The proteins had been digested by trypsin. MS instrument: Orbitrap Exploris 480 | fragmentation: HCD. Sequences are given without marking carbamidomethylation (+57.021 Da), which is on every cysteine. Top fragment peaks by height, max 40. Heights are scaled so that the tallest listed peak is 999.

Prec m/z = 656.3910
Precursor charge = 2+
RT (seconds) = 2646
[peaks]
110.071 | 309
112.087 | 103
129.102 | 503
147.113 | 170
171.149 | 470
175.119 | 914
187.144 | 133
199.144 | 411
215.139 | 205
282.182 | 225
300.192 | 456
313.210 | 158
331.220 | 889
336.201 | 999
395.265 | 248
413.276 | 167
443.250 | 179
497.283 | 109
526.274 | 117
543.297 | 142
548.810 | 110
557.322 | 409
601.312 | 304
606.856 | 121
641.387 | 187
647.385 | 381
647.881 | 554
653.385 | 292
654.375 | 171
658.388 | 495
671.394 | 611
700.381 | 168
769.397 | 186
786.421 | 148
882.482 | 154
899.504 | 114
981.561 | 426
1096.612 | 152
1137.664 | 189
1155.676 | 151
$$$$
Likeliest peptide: VVTLLDKPDRR
Certainty: secure, 99%
Monoisotopic mass: 1310.7670 Da; Intensity explained: 81%; Backbone bonds with an ion: 9 of 10; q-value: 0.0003; Neutral mass: 1310.767 Da
Interpreted peaks: 175.12 is y1, 331.22 is y2, 543.30 is y4, 671.39 is y5, 336.20 is y5++, 786.42 is y6, 899.50 is y7, 557.32 is y9++, 606.86 is y10++, 199.14 is b2, 300.19 is b3, 413.28 is b4, 641.39 is b6, 981.56 is b9, 1137.66 is b10, 313.21 is y2-H2O, 526.27 is y4-NH3, 653.39 is y5-H2O, 769.40 is y6-NH3, 882.48 is y7-NH3, 1096.61 is y9-NH3, 548.81 is y9-NH3++, 282.18 is b3-H2O, 395.27 is b4-H2O, 171.15 is a2, 647.39 is prec-H2O++, 647.88 is prec-NH3++, 187.14 is internal TL-CO, 215.14 is internal TL, 443.25 is internal TLLD, 497.28 is internal KPDR, 112.09 is immonium R-NH3